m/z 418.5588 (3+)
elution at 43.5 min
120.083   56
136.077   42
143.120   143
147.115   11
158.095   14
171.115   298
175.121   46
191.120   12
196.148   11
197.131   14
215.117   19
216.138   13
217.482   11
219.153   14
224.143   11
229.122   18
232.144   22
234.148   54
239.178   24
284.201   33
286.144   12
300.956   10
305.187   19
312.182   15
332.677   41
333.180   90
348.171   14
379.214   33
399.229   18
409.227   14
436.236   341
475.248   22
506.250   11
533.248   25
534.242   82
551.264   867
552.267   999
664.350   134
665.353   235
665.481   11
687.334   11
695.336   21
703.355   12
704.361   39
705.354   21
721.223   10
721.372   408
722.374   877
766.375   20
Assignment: QLVFAGYYHR
Confidence: probable, 90%
Also possible: none
Calculated mass: 1252.6353 Da; Error: +15.4 ppm; Bonds covered: 5 of 9; Observed mass: 1252.655 Da
Identified fragments: 175.121 y1+ | 312.182 y2+ | 475.248 y3+ | 695.336 y5+ | 348.171 y5++ | 766.375 y6+ | 158.095 y1-NH3+ | 224.143 b2-H2O+ | 120.083 imm F | 136.077 imm Y

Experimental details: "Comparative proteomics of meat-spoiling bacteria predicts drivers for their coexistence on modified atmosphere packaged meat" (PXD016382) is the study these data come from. Sample conditions: material: bacterial cells; medium: meat simulation medium; time: exponential growth phase. Proteolysis was carried out with trypsin. The peptide ions were fragmented by HCD; the mass spectrometer was Q Exactive HF-X.